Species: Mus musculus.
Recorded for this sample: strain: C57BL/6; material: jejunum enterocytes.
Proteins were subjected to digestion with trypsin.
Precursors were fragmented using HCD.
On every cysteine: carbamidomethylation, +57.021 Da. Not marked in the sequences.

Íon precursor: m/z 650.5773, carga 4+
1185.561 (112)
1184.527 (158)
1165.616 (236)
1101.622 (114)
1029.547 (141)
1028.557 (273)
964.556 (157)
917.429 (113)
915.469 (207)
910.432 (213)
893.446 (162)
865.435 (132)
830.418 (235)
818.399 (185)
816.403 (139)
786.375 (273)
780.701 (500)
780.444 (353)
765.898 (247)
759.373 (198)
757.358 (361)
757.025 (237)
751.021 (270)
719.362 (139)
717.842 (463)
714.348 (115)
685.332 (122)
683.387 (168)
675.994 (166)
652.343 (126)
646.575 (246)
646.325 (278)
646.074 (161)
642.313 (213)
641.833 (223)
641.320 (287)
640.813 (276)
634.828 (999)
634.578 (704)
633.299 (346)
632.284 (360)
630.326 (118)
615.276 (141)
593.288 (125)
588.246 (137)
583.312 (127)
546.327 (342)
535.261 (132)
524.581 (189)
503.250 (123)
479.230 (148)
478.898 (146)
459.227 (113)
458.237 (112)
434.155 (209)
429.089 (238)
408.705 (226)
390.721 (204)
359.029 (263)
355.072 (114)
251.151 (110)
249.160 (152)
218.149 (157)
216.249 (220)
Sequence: TSNRPLM[Oxidation]VIHHLDECPHSQALK, 99%
Formula: C110H179N35O34S2
Calculated monoisotopic mass: 2598.2795 Da
Mass error: +0.2 ppm
Share of listed intensity explained: 68%
Bond coverage: 15 of 21
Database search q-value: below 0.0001
Protein: Anterior gradient protein 2 homolog (Agr2, O88312)
Location: 67-88
Organism: Mus musculus
Matched peaks: 546.327 = y5; 683.387 = y6; 780.444 = y7; 390.721 = y7^2+; 535.261 = y9^2+; 1184.527 = y10; 717.842 = y12^2+; 478.898 = y12^3+; 786.375 = y13^2+; 524.581 = y13^3+; 459.227 = b4; 816.403 = b7; 408.705 = b7^2+; 915.469 = b8; 458.237 = b8^2+; 1028.557 = b9; 1165.616 = b10; 583.312 = b10^2+; 765.898 = b13^2+; 830.418 = b14^2+; 910.432 = b15^2+; 685.332 = b17^3+; 714.348 = b18^3+; 757.025 = b19^3+; 780.701 = b20^3+; 818.399 = b21^3+; 640.813 = y11-NH3^2+; 652.343 = b6-NH3; 964.556 = b9-CH4SO; 1101.622 = b10-CH4SO; 634.578 = precursor-CH4SO^4+; 646.074 = precursor-H2O^4+; 646.325 = precursor-NH3^4+; 251.151 = int. IH; 479.230 = y12^3+ M+1; 634.828 = precursor-CH4SO^4+ M+1; 641.320 = y11-NH3^2+ M+1; 646.575 = precursor-NH3^4+ M+1; 757.358 = b19^3+ M+1